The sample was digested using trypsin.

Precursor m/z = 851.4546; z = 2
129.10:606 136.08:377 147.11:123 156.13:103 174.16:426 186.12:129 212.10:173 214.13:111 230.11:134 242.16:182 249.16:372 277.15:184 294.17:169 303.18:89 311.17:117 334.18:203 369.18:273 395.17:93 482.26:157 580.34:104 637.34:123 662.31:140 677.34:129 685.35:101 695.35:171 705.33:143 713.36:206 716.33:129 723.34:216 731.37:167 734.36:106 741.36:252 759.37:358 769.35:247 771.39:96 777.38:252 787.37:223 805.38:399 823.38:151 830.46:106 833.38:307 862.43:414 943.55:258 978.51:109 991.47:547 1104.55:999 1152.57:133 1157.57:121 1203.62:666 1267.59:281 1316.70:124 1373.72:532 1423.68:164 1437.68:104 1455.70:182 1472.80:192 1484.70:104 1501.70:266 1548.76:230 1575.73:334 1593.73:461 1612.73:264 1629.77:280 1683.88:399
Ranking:
1) QTVGLVLESLTEEQR (near certain)
Molecular formula: C72H124N20O27; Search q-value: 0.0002; Neutral mass: 1700.895 Da; Residues whose order the peaks leave open: Q1-T2, S9-L10, T11-E13, Q14-R15
Fragment assignments: b2-H2O = 212.10, b2 = 230.11, y2 = 303.18, b3-H2O = 311.17, b4-NH3 = 369.18, b5-NH3 = 482.26, y5 = 662.31, y7 = 862.43, y8 = 991.47, y9 = 1104.55, y10 = 1203.62, y11 = 1316.70, y12 = 1373.72, y13 = 1472.80